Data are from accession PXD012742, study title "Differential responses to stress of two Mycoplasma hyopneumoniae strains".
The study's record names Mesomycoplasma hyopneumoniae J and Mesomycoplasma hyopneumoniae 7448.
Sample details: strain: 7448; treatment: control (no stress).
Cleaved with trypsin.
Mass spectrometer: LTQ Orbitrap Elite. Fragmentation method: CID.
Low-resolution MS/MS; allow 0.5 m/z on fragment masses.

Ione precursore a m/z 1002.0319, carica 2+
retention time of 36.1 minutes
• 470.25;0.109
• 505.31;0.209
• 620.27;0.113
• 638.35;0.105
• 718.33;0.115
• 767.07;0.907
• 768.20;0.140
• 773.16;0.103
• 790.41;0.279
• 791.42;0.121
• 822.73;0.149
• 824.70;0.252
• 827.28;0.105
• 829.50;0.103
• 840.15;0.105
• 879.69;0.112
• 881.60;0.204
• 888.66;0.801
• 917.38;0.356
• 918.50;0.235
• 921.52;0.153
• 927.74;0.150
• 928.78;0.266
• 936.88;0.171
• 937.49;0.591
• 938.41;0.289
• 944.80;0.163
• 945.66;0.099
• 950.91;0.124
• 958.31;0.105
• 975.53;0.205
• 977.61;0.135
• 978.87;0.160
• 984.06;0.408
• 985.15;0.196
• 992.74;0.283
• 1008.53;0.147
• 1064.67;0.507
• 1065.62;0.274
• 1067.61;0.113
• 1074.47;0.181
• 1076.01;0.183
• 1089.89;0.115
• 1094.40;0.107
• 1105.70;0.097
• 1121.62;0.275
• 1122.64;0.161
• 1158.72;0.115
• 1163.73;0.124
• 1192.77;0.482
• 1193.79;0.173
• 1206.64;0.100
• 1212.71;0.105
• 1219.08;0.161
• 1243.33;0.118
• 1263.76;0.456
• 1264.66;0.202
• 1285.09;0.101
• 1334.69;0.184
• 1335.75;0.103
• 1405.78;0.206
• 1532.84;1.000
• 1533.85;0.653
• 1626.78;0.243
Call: IINEPTAAALAFGLDKTEK at M+1
ID confidence: probable
Other contenders: none found
Chemical formula: C90H148N22O29 | Theoretical neutral mass: 2001.0783 Da | From protein: Chaperone protein DnaK (dnaK, Q4AAR4)
Ion assignments: 505.31 is y4, 620.27 is y5, 790.41 is y7, 937.49 is y8, 1008.53 is y9, 1121.62 is y10, 1192.77 is y11, 1263.76 is y12, 1334.69 is y13, 1532.84 is y15, 767.07 is y15++, 888.66 is y17++, 470.25 is b4, 881.60 is b9, 1212.71 is b12, 977.61 is b10-NH3, 992.74 is prec-H2O++, 791.42 is y7 M+1, 938.41 is y8 M+1, 1122.64 is y10 M+1, 1193.79 is y11 M+1, 1264.66 is y12 M+1, 1335.75 is y13 M+1, 1533.85 is y15 M+1